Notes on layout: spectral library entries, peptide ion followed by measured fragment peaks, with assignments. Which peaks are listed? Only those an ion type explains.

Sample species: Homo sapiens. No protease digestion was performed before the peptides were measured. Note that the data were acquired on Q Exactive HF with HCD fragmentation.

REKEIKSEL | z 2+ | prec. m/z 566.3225
84.081 273 K-NH3 immonium
86.097 156 L/I immonium
132.102 64 y1
189.087 217 internal-SE-CO
199.072 37 internal-SE-H2O
217.082 667 internal-SE
242.186 44 internal-IK
243.134 324 y2-H2O
261.145 46 y2
286.152 47 b2
330.167 60 y3-H2O
345.177 33 internal-KSE
348.177 96 y3
383.733 32 b6-H2O++
392.738 814 b6++
414.246 75 b3
427.249 88 b7-H2O++
427.745 35 b7-NH3++
436.254 444 b7++
458.263 31 y4-H2O
476.272 158 y4
491.770 265 b8-H2O++
500.776 999 b8++
515.296 31 a4
525.280 34 b4-H2O
543.285 311 b4
557.318 411 prec-H2O++
589.357 54 y5
628.379 161 a5
656.374 449 b5
767.442 72 b6-NH3
784.469 828 b6
853.489 73 b7-H2O
871.500 80 b7
Reliability: high

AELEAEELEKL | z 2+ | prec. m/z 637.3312
102.056 108 E immonium
132.102 45 y1
173.092 651 a2
201.087 999 b2
215.140 210 internal-EL-CO
225.124 32 internal-EL-H2O
240.135 150 internal-EK-H2O
243.134 278 internal-EL
243.172 33 y2-NH3
258.146 40 internal-EK
260.197 281 y2
312.119 53 internal-EAE-H2O
314.171 186 b3
330.130 99 internal-EAE
354.167 54 internal-ELE-H2O
371.230 90 y3-H2O
372.177 99 internal-ELE
389.240 98 y3
425.202 54 b4-H2O
443.214 120 b4
459.174 55 internal-EAEE
500.270 33 internal-ELEK
502.325 91 y4
613.354 37 y5-H2O
631.365 101 y5
742.398 35 y6-H2O
760.410 152 y6
831.447 447 y7
942.477 102 y8-H2O
960.491 354 y8
1073.572 315 y9
Reliability: high